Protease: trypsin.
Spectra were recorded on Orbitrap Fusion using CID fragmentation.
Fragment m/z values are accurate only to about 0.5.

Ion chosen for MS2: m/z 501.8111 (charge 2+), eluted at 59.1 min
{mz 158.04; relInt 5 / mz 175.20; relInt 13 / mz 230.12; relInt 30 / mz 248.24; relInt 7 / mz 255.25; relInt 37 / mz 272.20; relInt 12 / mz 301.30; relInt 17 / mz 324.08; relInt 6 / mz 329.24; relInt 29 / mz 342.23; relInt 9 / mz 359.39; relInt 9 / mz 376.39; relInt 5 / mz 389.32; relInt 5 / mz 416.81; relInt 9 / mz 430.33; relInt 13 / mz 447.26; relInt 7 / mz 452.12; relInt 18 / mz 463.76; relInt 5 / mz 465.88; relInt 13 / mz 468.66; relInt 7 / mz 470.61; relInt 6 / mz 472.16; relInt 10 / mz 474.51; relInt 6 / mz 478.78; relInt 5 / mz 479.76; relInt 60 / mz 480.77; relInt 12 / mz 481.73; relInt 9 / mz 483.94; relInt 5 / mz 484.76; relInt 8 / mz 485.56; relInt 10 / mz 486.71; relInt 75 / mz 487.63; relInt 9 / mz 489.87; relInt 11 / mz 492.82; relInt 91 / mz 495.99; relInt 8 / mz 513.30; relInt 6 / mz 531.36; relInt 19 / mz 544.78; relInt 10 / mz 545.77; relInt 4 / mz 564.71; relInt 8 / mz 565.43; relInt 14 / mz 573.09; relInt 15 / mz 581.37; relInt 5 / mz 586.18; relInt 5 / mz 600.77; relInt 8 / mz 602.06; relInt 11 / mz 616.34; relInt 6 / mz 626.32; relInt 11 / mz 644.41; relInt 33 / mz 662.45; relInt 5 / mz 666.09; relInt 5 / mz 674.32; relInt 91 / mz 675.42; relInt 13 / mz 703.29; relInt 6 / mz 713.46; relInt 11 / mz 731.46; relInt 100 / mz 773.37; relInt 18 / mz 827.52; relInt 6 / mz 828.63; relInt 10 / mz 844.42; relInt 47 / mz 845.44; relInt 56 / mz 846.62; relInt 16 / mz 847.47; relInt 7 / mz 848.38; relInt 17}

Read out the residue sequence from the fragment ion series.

Precursor: m/z 501.8111; charge: 2+; neutral mass: 1001.608 Da.

y series (read from the C-terminus; start 19.018, water plus a proton):
y1 175.20: +156.18 = R
y2 272.20: +97.00 = P
y4 472.16: +199.96 = a gap that could be A + E, or L/I + S, or T + V
y6 674.32: +202.16 = a gap that could be A + M, or D + S, or T + T
Subtract the last y ion from the whole peptide (MH+): 328.29 = V with the terminal +229.16

For the b series, read from the N-terminus and start from a proton (1.007):
b1 329.24: +328.23 = V with the terminal +229.16
b2 430.33: +101.09 = T
b3 531.36: +101.03 = T
b4 644.41: +113.05 = L/I
b5 731.46: +87.05 = S
b6 828.63: +97.17 = P
The whole peptide (MH+ - H2O) lies 155.97 above the last b ion, matching R

matched_peptide = (tmt)-VTTLSPR; calculated_mass = 1001.607 Da. Note that the steps do not separate L from I.

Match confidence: very strong, 99%
Identified fragments: 158.04 (y1-NH3); 175.20 (y1); 272.20 (y2); 301.30 (a1); 329.24 (b1); 342.23 (y3-NH3); 430.33 (b2); 472.16 (y4); 492.82 (parent-H2O²⁺); 513.30 (b3-H2O); 531.36 (b3); 626.32 (b4-H2O); 644.41 (b4); 674.32 (y6); 675.42 (y6 M+1); 713.46 (b5-H2O); 731.46 (b5); 828.63 (b6)